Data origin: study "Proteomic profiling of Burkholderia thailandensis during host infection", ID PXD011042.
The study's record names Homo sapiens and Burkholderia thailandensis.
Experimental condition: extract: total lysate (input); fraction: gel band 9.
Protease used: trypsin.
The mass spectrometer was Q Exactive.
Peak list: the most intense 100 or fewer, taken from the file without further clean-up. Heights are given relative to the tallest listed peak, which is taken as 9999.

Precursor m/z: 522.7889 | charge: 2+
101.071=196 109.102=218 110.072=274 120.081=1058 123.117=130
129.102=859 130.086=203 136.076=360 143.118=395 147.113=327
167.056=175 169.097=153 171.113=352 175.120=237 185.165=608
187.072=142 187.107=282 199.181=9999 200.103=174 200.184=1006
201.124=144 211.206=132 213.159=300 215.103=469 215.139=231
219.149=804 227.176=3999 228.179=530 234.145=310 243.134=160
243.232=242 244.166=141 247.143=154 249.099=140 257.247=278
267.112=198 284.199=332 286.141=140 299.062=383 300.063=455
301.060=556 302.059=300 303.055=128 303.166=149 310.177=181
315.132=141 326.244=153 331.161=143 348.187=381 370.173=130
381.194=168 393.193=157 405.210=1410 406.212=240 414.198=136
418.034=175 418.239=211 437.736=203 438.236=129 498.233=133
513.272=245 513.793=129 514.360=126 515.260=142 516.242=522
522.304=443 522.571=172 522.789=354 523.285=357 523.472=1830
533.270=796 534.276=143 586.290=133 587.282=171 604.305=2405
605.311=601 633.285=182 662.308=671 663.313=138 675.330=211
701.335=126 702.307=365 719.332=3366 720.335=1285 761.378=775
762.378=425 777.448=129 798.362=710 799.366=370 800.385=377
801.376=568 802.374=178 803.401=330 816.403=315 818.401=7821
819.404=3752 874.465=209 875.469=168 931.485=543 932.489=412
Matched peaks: 101.071 [imm Q], 129.102 [y1-H2O], 130.086 [y1-NH3], 147.113 [y1], 185.165 [int(IV-CO)], 187.072 [int(DA)], 187.107 [int(VD-CO)], 199.181 [a2], 200.103 [int(AQ)], 200.184 [a2 iso1], 213.159 [int(IV)], 215.103 [int(VD)], 227.176 [b2], 228.179 [b2 iso1], 234.145 [y2], 286.141 [int(VDA)], 315.132 [int(DAQ)], 326.244 [b3], 331.161 [y3-NH3], 348.187 [y3], 405.210 [y4], 406.212 [y4 iso1], 414.198 [int(VDAQ)], 515.260 [y5-H2O], 516.242 [y5-NH3], 522.789 [p^2], 533.270 [y5], 534.276 [y5 iso1], 586.290 [y6-H2O], 587.282 [y6-NH3], 604.305 [y6], 605.311 [y6 iso1], 702.307 [y7-NH3], 719.332 [y7], 720.335 [y7 iso1], 800.385 [y8-H2O], 801.376 [y8-NH3], 802.374 [y8-NH3 iso1], 818.401 [y8], 819.404 [y8 iso1], 931.485 [y9], 932.489 [y9 iso1]
Proposed peptide: LIVDAQGNSK - 99%
Elemental formula: C44H77N13O16
Share of listed intensity explained: 72%
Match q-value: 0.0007
Residues the ladder does not order: none